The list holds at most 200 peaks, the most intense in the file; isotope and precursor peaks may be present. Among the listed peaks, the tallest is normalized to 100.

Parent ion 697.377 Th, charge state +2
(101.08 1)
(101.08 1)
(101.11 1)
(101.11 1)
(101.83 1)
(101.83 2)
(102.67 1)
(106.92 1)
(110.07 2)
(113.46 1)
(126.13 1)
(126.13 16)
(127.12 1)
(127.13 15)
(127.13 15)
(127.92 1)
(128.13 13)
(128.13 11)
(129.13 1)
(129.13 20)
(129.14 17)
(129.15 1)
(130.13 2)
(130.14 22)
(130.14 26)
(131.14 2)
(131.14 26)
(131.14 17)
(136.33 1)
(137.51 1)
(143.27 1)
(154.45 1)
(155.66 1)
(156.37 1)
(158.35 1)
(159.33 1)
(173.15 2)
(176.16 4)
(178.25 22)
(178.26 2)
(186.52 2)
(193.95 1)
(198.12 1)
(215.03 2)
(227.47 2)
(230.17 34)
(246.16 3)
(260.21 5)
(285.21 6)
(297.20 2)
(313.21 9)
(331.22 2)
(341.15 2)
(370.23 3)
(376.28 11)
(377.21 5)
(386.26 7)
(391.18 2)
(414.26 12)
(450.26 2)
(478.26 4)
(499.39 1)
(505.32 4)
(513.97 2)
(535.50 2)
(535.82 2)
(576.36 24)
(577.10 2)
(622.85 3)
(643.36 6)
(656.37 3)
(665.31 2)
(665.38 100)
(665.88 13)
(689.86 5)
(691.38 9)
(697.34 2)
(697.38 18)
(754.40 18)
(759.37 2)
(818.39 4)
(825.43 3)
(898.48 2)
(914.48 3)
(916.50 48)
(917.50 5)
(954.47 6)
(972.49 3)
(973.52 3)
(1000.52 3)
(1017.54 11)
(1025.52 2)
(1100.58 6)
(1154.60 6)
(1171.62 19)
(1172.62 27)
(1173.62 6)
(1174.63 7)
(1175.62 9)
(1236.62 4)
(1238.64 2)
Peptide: [TMT6plex]-M[Oxidation]TPQDAEK[TMT6plex]
Estimated probability: 99%
Other candidates: none
Mods: a TMT 6/10/11-plex tag on the N-terminus, oxidation on M1 and a TMT 6/10/11-plex tag on K8; Share of listed intensity explained: 71%; Peptide ends: one end was not made by the enzyme; Order taken from the database: P3-Q4
Fragment annotation: y1 (376.28); y2 (505.32); y3 (576.36); y4 (691.38); y6 (916.50); y7 (1017.54); b1 (377.21); b2 (478.26); b5 (818.39); y6-H2O (898.48); y7-NH3 (1000.52); b2-CH4SO (414.26); b5-CH4SO (754.40); b6-CH4SO (825.43); b7-CH4SO (954.47); a2 (450.26); prec-CH4SO(2+) (665.38); prec(2+) (697.38); int. PQD (341.15); intact tag (230.17); tag reporter (126.13); tag reporter (126.13); tag reporter (127.12); tag reporter (127.13); tag reporter (127.13); tag reporter (128.13); tag reporter (128.13); tag reporter (129.13); tag reporter (129.13); tag reporter (129.14); tag reporter (129.15); tag reporter (130.13); tag reporter (130.14); tag reporter (130.14); tag reporter (131.14); tag reporter (131.14); tag reporter (131.14); prec-CH4SO(2+) isotope (665.88); y6 isotope (917.50)

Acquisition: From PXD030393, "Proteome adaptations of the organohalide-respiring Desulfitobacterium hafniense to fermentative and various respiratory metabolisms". The sample is from Desulfitobacterium hafniense DCB-2. Experimental condition: strain: DCB-2; material: cells; extract: OFF-Gel peptide fraction; fraction: 01. Protein cleavage by trypsin. The instrument was Orbitrap Fusion Lumos, and the fragmentation method was HCD.